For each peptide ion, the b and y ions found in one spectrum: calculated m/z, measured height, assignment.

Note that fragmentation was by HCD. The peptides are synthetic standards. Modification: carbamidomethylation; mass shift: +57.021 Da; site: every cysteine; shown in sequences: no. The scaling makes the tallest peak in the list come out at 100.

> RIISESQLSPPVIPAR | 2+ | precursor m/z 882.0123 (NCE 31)
175.12 100 y1
246.16 12 y2
270.19 12 b2
343.21 66 y3
456.29 18 y4
599.35 39 b5
604.84 17 b11²⁺
749.47 66 y7
814.44 18 b7
836.50 32 y8
927.53 16 b8
949.58 14 y9
1014.56 64 b9
1164.67 54 y11
1293.72 15 y12
1307.73 40 b12
1380.75 25 y13
1420.82 71 b13
1493.83 29 y14
1588.91 23 b15

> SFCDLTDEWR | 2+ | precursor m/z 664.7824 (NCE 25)
175.12 18 y1
235.11 36 b2
361.20 21 y2
395.14 21 b3
410.20 1 y6²⁺
490.24 16 y3
510.17 19 b4
547.73 92 y8²⁺
605.27 30 y4
621.27 10 y9²⁺
623.25 8 b5
706.32 85 y5
724.30 3 b6
819.40 41 y6
839.32 2 b7
934.43 79 y7
968.37 1 b8
1094.46 100 y8
1154.45 1 b9

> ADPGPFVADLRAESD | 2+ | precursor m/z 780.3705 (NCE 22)
134.04 1 y1
187.07 1 b2
221.08 1 y2
341.15 2 b4
585.27 2 b6
610.30 5 y11²⁺
638.81 1 y12²⁺
670.34 2 b13²⁺
684.34 4 b7
687.34 100 y13²⁺
690.34 2 y6
713.85 3 b14²⁺
744.85 2 y14²⁺
755.37 1 b8
805.37 2 y7
876.41 5 y8
975.47 2 y9
1122.54 1 y10
1219.60 3 y11
1276.62 1 y12

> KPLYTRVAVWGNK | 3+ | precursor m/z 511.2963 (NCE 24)
147.11 4 y1
226.15 3 b2
261.16 1 y2
318.18 1 y3
339.24 1 b3
380.23 1 b6²⁺
465.27 1 y8²⁺
465.28 1 b8²⁺
502.30 1 b4
504.26 2 y4
514.82 4 b9²⁺
515.79 1 y9²⁺
597.32 5 y10²⁺
603.32 1 y5
607.86 3 b10²⁺
636.37 4 b11²⁺
653.87 14 y11²⁺
674.36 1 y6
693.39 9 b12²⁺
702.39 100 y12²⁺
773.43 1 y7

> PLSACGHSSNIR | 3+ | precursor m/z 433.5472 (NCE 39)
175.12 36 y1
211.14 15 b2
288.20 6 y2
298.18 3 b3
357.19 30 y6²⁺
385.70 14 y7²⁺
402.25 6 y3
465.71 44 y8²⁺
489.28 32 y4
501.23 18 y9²⁺
544.75 22 y10²⁺
576.31 100 y5
713.37 31 y6
770.39 62 y7
930.42 28 y8
1001.46 9 y9
1088.49 5 y10

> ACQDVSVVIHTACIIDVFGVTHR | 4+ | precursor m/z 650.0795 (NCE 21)
175.12 3 y1
232.08 38 b2
285.16 2 y5²⁺
358.70 4 y6²⁺
360.13 5 b3
408.23 2 y7²⁺
413.23 3 y3
475.16 3 b4
512.29 1 y4
542.61 2 y14³⁺
555.27 1 b10²⁺
569.32 10 y5
574.23 4 b5
580.31 3 y15³⁺
613.33 5 y16³⁺
641.32 7 b12²⁺
675.36 19 y18³⁺
694.36 2 y12²⁺
708.39 13 y19³⁺
716.38 28 y6
721.33 5 b13²⁺
744.89 3 y13²⁺
746.73 37 y20³⁺
777.87 4 b14²⁺
789.41 100 y21³⁺
813.41 5 y14²⁺
815.45 1 y7
834.42 2 b15²⁺
869.96 3 y15²⁺
891.93 6 b16²⁺
919.49 4 y16²⁺
930.48 4 y8
1012.54 3 y18²⁺

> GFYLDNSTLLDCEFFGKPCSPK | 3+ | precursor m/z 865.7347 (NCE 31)
147.11 9 y1
205.10 43 b2
244.17 52 y2
331.20 21 y3
368.16 91 b3
387.20 4 y7²⁺
481.24 5 b4
491.23 3 y4
534.27 3 y9²⁺
588.28 100 y5
678.81 9 y11²⁺
716.38 10 y6
736.32 10 y12²⁺
773.40 36 y7
792.86 8 y13²⁺
849.40 11 y14²⁺
899.93 7 y15²⁺
920.47 30 y8
943.44 6 y16²⁺
1000.47 10 y17²⁺
1057.98 30 y18²⁺
1067.53 26 y9
1114.52 13 y19²⁺
1196.58 13 y10
1356.61 15 y11
1471.63 23 y12
1584.72 14 y13
1697.80 5 y14